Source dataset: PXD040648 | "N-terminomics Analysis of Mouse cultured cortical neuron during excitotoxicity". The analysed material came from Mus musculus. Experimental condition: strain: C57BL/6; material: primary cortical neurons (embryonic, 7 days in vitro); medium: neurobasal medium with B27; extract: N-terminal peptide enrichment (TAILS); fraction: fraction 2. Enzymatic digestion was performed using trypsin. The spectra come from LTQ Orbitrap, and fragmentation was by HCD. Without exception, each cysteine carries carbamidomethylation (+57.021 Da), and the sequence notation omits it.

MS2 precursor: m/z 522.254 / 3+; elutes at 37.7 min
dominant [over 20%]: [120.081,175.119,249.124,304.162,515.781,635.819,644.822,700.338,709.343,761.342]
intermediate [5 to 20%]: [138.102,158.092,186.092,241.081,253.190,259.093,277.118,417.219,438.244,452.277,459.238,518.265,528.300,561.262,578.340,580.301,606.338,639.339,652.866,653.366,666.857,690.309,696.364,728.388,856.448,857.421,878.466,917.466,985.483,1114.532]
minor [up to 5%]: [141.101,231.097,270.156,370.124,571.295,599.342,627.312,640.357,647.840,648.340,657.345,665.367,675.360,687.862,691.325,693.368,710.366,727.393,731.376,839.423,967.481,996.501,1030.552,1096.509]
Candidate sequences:
1. FEEEIK(+28.03)AEQEER: 0.90
Formula: C67H105N17O26 | Calculated monoisotopic mass: 1563.7417 Da | Share of listed intensity explained: 71% | Backbone bonds with an ion: 10 of 11 | Protein: EF-hand domain-containing protein D2 (Efhd2, Q9D8Y0) | Location: 207-218 | Organism: Mus musculus | Measured neutral mass: 1563.740 Da | Residues whose order the peaks leave open: Q9-E10
Fragment annotation: 175.119 y1 +R | 304.162 y2 +E | 561.262 y4 +QE | 690.309 y5 +E | 761.342 y6 +A | 917.466 y7 +K(+28.03) | 459.238 y7^2 | 1030.552 y8 +I | 515.781 y8^2 | 580.301 y9^2 +E | 644.822 y10^2 +E | 709.343 y11^2 +E | 277.118 b2 +FE | 158.092 y1-NH3 | 571.295 y9-H2O^2 | 635.819 y10-H2O^2 | 700.338 y11-H2O^2 | 1114.532 b9-H2O | 249.124 a2 | 231.097 EE-CO internal | 241.081 EE-H2O internal | 259.093 EE internal | 528.300 EEIK(+28.03) internal | 120.081 imm(F)